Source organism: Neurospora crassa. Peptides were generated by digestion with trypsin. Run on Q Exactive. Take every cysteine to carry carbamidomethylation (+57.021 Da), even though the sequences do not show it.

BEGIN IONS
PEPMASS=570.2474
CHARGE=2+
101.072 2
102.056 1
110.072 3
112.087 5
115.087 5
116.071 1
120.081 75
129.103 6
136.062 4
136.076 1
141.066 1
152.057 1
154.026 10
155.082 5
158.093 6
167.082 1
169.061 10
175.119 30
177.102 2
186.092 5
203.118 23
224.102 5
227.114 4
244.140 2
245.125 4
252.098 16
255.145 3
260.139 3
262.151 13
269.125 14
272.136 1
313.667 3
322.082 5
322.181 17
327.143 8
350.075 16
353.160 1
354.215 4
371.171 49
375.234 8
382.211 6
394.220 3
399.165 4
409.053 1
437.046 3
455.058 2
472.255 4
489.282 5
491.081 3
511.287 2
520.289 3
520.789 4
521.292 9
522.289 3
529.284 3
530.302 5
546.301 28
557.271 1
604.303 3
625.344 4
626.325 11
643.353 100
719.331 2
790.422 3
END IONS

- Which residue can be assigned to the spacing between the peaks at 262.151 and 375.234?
  Here the gap is 113.083, a match for leucine or isoleucine (L/I) with its residue mass of 113.084.

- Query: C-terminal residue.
  Arginine, written R.

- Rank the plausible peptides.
  (-17.03)-QGT(+79.97)FPGNLSR
ID confidence: 0.99

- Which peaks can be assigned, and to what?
  101.072 is imm. Q | 112.087 is imm. R-NH3 | 120.081 is imm. F | 141.066 is a2 | 155.082 is int PG | 158.093 is y1-NH3 | 169.061 is b2 | 175.119 is y1 | 244.140 is y2-H2O | 245.125 is y2-NH3 | 252.098 is b3-H3PO4 | 262.151 is y2 | 269.125 is int PGN | 313.667 is y6-NH3^2 | 322.082 is a3 | 322.181 is y6^2 | 350.075 is b3 | 375.234 is y3 | 382.211 is int PGNL | 399.165 is b4-H3PO4 | 472.255 is y4-NH3 | 489.282 is y4 | 546.301 is y5 | 625.344 is y6-H2O | 626.325 is y6-NH3 | 643.353 is y6 | 790.422 is y7

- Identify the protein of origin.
  MIF4G domain-containing protein (NCU07868, U9WGE0), residues 1045 to 1054.

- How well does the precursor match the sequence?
  Referenced to the computed m/z of 570.2477, the error is -0.5 ppm.